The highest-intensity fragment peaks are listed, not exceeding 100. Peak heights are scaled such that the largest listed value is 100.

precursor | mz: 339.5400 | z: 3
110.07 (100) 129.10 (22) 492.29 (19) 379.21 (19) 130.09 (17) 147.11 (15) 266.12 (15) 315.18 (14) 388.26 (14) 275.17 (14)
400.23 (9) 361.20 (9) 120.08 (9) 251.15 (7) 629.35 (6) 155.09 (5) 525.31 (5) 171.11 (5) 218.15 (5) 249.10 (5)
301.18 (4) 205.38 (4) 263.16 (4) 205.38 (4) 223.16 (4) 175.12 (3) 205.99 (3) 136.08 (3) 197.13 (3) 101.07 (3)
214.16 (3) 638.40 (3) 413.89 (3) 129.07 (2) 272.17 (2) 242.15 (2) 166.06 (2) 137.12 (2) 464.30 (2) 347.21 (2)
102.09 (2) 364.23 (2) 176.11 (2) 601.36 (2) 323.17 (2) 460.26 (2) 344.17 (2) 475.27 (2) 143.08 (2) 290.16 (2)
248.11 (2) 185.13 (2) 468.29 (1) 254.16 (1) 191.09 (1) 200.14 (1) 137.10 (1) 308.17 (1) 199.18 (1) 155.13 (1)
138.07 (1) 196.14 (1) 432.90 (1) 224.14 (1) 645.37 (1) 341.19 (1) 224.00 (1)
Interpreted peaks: y1 +K = 147.11; y2 +A = 218.15; y3 +G = 275.17; y4 +L = 388.26; y5 +H = 525.31; y5^2 = 263.16; y6 +I = 638.40; b2 +HQ = 266.12; b3 +I = 379.21; b4 +I = 492.29; b5 +H = 629.35; b5^2 = 315.18; b7^2 +LG = 400.23; y1-H2O = 129.10; y1-NH3 = 130.09; y2-H2O = 200.14; b2-H2O = 248.11; b2-NH3 = 249.10; b3-H2O = 361.20; b4-NH3 = 475.27; a4 = 464.30; a5 = 601.36; internal GA = 129.07; internal LG = 171.11; internal QI-CO = 214.16; internal IH-CO = 223.16; internal QI = 242.15; internal IH = 251.15; internal HLG = 308.17; internal IIH = 364.23; Q immonium = 101.07; H immonium = 110.07
Peptide: HQIIHLGAK (confidence 99%)
Formula: C46H77N15O11; Monoisotopic mass: 1015.5927 Da; Error: +5.4 ppm; Protein: Zinc finger protein 845 (ZNF845, Q96IR2); Species: Homo sapiens; Order not shown by the fragments: H1-Q2

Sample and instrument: Sample organism: Homo sapiens. Cleavage enzyme: trypsin. The experiment used HCD for fragmentation.